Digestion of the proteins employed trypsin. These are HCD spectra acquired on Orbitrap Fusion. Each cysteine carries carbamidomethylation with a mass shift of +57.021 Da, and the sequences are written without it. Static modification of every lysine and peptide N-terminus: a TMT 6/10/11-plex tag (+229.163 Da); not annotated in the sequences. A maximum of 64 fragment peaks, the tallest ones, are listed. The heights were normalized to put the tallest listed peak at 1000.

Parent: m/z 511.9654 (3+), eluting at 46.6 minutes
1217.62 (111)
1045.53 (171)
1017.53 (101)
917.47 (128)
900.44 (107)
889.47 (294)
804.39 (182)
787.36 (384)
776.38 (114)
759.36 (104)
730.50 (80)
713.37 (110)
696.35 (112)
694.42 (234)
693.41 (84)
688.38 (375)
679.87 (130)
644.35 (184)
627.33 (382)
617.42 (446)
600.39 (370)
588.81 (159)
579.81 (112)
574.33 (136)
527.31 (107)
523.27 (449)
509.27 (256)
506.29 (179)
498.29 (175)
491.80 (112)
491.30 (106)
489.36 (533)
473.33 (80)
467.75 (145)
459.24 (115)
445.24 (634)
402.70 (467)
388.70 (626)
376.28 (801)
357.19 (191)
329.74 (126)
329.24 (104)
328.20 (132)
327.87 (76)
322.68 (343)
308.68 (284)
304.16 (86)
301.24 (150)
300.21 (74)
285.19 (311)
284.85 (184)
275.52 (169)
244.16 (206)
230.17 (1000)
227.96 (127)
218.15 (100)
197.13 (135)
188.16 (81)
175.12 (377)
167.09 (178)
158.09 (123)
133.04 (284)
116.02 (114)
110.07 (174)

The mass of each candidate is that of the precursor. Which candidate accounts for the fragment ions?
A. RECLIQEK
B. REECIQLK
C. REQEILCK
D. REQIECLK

REECIQLK, candidate B. Tally of matched b and y ions: 2 for A, 13 for B, 2 for C and 5 for D.

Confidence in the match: almost certain
Fragment assignments: 230.17: tag ion, 376.28: y1, 489.36: y2, 402.70: b4^2, 523.27: b6^2, 617.42: y3, 787.36: b4-NH3, 627.33: b3-NH3, 600.39: y3-NH3, 322.68: b3^2, 889.47: a5, 133.04: C(cam) immonium, 644.35: b3, 804.39: b4, 506.29: prec-NH3^3, 498.29: b2-NH3, 1045.53: b6, 917.47: b5, 459.24: b5^2, 579.81: b7^2, 900.44: b5-NH3, 1017.53: a6, 730.50: y4